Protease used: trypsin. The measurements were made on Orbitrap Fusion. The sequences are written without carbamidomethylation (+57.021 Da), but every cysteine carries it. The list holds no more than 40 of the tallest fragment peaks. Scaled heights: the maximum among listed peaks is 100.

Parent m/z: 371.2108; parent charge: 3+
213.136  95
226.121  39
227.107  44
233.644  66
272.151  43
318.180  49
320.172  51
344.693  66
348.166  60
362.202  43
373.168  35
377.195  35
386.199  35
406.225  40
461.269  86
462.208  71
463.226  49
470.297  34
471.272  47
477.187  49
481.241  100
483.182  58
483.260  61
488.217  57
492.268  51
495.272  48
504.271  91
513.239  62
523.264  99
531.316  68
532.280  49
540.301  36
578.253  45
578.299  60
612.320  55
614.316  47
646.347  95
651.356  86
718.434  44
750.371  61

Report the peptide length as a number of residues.
The peptide is 10 residues long.

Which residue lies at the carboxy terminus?
K, that is, lysine.

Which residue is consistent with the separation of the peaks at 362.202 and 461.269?
The spacing comes out at 99.067. That corresponds to valine (V), residue mass 99.068.

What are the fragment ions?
{"233.644": "b4++", "362.202": "y3", "386.199": "int GQVT", "461.269": "y4", "483.260": "b9++", "492.268": "y9++", "646.347": "y6", "651.356": "b6"}

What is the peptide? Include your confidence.
KSLHGQVTNK
P(correct): 95%
Close rivals: none in contention

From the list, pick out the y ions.
y3, y4, y6 and y9.

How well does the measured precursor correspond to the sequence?
The calculated m/z comes out at 371.2121, for an error of -3.6 ppm.

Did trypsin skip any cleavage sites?
1; cleavage was missed after K1.